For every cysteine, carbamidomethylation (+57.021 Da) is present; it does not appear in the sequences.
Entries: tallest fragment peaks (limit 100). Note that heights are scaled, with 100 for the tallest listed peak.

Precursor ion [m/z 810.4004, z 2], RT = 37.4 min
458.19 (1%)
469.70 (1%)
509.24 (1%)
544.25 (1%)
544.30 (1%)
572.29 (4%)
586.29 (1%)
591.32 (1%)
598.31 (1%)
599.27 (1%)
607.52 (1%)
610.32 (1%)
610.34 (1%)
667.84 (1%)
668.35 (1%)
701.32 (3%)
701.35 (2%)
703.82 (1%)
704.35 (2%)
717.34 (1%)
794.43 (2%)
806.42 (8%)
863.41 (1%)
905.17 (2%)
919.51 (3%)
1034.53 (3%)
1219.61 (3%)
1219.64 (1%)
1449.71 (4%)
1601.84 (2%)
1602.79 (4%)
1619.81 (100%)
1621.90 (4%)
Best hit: GIDDGKDLPEEYLR
Posterior probability: 0.90
Chemical formula: C70H110N18O26
Calculated mass: 1618.7839 Da
Precursor mass error: +1.5 ppm
Intensity explained: 77%
Backbone bonds with an ion: 7 of 13
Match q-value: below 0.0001
Precursor neutral mass: 1618.786 Da
Fragment ions: y6 = 806.42, y7 = 919.51, y8 = 1034.53, y10 = 1219.64, y10^2+ = 610.32, y11^2+ = 667.84, y12 = 1449.71, b5 = 458.19, b6 = 586.29, b7 = 701.32, parent = 1619.81

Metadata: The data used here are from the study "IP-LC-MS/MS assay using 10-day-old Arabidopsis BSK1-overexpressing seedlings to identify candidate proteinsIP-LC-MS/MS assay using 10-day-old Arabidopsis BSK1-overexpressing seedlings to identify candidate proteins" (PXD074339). The sample material stems from Arabidopsis thaliana. Recorded for this sample: material: seedlings; time: 10 days; extract: anti-GFP immunoprecipitation. Proteins were proteolysed with trypsin. Setup: timsTOF Pro, CID.